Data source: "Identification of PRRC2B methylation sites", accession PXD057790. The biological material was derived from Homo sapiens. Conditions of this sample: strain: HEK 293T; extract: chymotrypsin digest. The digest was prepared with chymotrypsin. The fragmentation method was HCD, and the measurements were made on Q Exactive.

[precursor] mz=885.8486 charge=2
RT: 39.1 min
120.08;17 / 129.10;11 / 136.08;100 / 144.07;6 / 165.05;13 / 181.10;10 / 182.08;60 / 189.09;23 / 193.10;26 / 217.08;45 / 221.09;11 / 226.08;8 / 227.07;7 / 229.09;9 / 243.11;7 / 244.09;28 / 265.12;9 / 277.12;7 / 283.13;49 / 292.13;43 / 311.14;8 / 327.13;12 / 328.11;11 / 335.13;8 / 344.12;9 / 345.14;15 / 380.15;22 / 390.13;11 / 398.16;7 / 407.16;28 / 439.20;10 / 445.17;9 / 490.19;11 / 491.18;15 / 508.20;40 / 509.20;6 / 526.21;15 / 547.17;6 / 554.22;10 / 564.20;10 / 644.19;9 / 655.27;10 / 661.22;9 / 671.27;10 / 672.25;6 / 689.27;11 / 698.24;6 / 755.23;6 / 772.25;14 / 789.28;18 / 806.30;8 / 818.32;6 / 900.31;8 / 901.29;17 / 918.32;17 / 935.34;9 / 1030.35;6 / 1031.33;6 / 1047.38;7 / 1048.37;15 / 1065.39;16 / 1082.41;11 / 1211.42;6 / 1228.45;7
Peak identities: y1 +Y (182.08), y2 +T (283.13), y3 +D (398.16), y4 +Q (526.21), y5 +Y (689.27), b2 +GY (221.09), b3 +N (335.13), b5 +ND (564.20), b7 +NQ (806.30), b8 +E (935.34), b9 +F (1082.41), y2-H2O (265.12), y3-H2O (380.15), y4-H2O (508.20), y5-H2O (671.27), y5-NH3 (672.25), y6-H2O (818.32), b5-NH3 (547.17), b6-NH3 (661.22), b7-NH3 (789.28), b8-NH3 (918.32), b9-NH3 (1065.39), b10-NH3 (1228.45), a2 (193.10), int(DT-CO) (189.09), int(DT) (217.08), int(NN) (229.09), int(NQ) (243.11), int(QD) (244.09), int(EF) (277.12), int(YQ) (292.13), int(FY) (311.14), int(QDT-H2O) (327.13), int(NND) (344.12), int(QDT) (345.14), int(YQD) (407.16), int(FYQ) (439.20), int(FYQD) (554.22), F immonium (120.08), Y immonium (136.08)
Proposed sequence: GYNNDNQEFYQDTY
P(correct): 99%
Other candidates: nothing close
PTMs: none | Molecular formula: C77H99N19O30 | Calculated mass: 1769.6805 Da | Error: +1.2 ppm | Intensity explained: 77% | Bonds covered: 10 of 13 | Source protein: Heterogeneous nuclear ribonucleoprotein R (HNRNPR, O43390) | Taxon: Homo sapiens